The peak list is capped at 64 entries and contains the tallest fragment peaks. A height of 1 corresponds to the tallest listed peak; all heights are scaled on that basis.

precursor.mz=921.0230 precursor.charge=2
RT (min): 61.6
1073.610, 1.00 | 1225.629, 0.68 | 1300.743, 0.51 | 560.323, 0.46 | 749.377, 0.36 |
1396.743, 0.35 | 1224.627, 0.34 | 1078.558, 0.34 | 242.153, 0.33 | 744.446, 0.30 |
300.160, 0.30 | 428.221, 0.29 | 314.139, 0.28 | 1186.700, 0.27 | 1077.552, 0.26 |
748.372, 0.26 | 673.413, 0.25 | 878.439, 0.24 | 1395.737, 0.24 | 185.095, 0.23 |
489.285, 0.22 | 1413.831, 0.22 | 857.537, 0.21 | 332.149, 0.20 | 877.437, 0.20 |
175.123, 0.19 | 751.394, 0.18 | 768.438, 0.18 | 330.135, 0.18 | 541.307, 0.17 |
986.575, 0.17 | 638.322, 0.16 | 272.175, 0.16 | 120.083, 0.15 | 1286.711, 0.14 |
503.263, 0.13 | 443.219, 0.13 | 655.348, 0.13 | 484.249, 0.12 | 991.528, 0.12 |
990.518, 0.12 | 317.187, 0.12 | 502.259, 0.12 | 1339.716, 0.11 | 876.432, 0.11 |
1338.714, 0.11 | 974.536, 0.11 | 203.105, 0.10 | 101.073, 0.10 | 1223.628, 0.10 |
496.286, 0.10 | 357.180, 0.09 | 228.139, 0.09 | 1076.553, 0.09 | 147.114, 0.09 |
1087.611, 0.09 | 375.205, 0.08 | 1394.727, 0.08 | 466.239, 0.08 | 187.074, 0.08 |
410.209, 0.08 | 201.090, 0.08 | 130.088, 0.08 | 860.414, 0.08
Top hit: ADLQLNISELAIASNLR
Match confidence: 0.99
Mods: none; Monoisotopic mass: 1840.0054 Da; Error: +14.1 ppm; Share of listed intensity explained: 45%; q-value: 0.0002; Order taken from the database: A1-D2, S14-L16
Annotation: 175.123 y1, 489.285 y4, 560.323 y5, 673.413 y6, 744.446 y7, 857.537 y8, 986.575 y9, 1073.610 y10, 1186.700 y11, 1300.743 y12, 1413.831 y13, 187.074 b2, 300.160 b3, 428.221 b4, 541.307 b5, 655.348 b6, 768.438 b7, 410.209 b4-H2O, 638.322 b6-NH3, 228.139 int LN, 242.153 int LQ, 357.180 int DLQ, 101.073 imm Q
Another precursor seems to contribute: TTELGIFSIQPFEAER (2+), giving 203.105 b2, 332.149 b3, 375.205 y3, 502.259 b5, 748.372 y6, 876.432 y7, 1076.553 y9, 1223.628 y10

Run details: Recorded for this sample: material: bacterial cells; medium: meat simulation medium; time: exponential growth phase. The sample was digested using trypsin. Precursors were fragmented using HCD; instrument: Q Exactive HF-X.